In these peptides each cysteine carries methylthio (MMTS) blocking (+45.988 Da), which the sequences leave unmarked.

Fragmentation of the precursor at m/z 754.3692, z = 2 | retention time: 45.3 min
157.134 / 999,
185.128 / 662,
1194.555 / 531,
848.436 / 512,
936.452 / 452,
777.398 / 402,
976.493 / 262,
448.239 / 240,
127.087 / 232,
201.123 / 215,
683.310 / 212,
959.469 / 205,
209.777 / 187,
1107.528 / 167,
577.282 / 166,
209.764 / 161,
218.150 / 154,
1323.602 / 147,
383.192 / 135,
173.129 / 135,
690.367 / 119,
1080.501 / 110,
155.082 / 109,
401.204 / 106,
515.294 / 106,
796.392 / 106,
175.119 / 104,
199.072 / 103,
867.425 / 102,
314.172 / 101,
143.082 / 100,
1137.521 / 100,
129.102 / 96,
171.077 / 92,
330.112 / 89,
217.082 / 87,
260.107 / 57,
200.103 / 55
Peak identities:
- y2 +AK, 218.150
- y4 +TE, 448.239
- y5 +E, 577.282
- y6 +L, 690.367
- y7 +S, 777.398
- y8 +A, 848.436
- y9 +Q, 976.493
- y10 +M, 1107.528
- y11 +S, 1194.555
- y12 +E, 1323.602
- b2 +AL, 185.128
- b3 +E, 314.172
- b4 +S, 401.204
- y1-H2O, 129.102
- y2-NH3, 201.123
- y9-NH3, 959.469
- b4-H2O, 383.192
- a2, 157.134
- internal-ES-H2O, 199.072
- internal-QA, 200.103
- internal-ES, 217.082
- internal-MQ, 260.107
Sequence: ALESMQASLETEAK (99%)
Modified residues: none | Molecular formula: C62H106N16O25S | Monoisotopic mass: 1506.7236 Da | Precursor mass error: +0.2 ppm | Matched intensity: 70% | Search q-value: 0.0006 | Protein: Myosin-4 (unc-54, P02566) | Residues: 1602-1615 | Organism: Caenorhabditis elegans | Observed mass: 1506.724 Da | Order not fixed by the main ion series: A1-L2, T11-E12, A13-K14

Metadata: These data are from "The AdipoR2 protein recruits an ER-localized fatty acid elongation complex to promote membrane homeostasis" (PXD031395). Organisms in this study: Caenorhabditis elegans and Homo sapiens. The sample: material: whole worms; extract: anti-HA immunoprecipitate; method: Q Exactive HF, HCD. Proteins were proteolysed with trypsin. Precursor fragmentation: HCD.